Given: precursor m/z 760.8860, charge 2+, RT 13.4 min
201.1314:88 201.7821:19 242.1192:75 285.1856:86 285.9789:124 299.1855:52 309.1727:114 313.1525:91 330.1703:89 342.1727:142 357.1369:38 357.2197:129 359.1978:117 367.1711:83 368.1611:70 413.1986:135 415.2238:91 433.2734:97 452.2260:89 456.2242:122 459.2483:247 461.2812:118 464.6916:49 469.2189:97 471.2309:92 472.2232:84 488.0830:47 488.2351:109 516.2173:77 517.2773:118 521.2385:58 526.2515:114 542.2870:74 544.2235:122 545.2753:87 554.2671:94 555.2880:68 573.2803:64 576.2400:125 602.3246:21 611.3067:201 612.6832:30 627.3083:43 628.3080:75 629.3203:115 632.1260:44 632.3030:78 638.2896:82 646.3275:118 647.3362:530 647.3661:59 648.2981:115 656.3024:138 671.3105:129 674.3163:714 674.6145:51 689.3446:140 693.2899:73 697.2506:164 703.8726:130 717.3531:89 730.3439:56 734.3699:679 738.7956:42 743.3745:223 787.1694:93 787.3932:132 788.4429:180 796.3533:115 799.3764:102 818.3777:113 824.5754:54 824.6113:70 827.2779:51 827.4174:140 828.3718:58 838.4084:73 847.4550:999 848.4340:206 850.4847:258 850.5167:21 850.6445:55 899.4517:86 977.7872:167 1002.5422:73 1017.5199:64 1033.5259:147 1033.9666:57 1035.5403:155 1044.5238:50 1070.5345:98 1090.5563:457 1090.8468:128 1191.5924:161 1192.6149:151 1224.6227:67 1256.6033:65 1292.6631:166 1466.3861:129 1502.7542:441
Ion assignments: y(6) (647.3362) | y(7) +S (734.3699) | y(8) +L (847.4550) | y(9) +W (1033.5259) | y(9)^2 (517.2773) | y(10) +G (1090.5563) | y(11) +T (1191.5924) | y(12) +T (1292.6631) | b(3) +DLT (330.1703) | b(5) +TG (488.2351) | b(6) +W (674.3163) | b(7) +L (787.3932) | y(3)-NH3 (357.2197) | y(5)-NH3 (573.2803) | y(6)-H2O (629.3203) | y(7)-NH3 (717.3531) | y(8)-H2O^2 (415.2238) | b(4)-H2O (413.1986) | b(6)-H2O (656.3024)
Shortlist:
1) DLTTGWLSGESNLK - confident, 99%
Elemental formula: C66H105N17O24
Theoretical neutral mass: 1519.7518 Da
Mass error: +3.7 ppm
Bonds covered: 7 of 13
Precursor neutral mass: 1519.757 Da

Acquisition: The sample was digested using trypsin.